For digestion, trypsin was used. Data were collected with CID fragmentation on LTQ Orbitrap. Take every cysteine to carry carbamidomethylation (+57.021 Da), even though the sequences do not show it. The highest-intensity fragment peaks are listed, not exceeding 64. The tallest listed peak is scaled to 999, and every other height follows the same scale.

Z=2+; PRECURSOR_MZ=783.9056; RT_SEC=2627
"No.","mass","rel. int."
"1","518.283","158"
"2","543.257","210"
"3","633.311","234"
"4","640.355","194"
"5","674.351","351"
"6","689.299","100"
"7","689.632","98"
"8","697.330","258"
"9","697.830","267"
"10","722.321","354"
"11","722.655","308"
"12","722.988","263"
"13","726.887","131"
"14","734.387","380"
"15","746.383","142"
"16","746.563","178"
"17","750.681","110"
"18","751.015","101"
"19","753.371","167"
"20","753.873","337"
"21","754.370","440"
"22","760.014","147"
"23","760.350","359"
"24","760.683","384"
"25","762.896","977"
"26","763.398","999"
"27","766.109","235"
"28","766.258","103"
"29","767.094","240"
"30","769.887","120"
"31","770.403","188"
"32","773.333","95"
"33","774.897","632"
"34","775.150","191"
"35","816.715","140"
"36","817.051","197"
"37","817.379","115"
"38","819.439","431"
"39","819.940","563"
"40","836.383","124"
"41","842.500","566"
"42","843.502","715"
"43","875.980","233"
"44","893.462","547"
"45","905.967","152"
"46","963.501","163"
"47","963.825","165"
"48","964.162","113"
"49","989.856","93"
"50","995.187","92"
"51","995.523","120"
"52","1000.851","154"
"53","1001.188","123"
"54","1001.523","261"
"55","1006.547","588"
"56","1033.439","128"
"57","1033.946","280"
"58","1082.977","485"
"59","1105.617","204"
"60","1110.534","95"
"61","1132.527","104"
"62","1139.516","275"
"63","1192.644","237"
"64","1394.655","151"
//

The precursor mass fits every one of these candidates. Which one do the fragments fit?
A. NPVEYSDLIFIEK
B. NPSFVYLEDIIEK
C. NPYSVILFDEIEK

(C)

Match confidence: 99%
Peak labels:
y(4) 518.283
b(5)-18 543.257
y(5) 633.311
b(6) 674.351
y(12)^2 726.887
b(7)-17 770.403
p-18^2 774.897
y(7) 893.462
y(8) 1006.547
y(9) 1105.617
y(10) 1192.644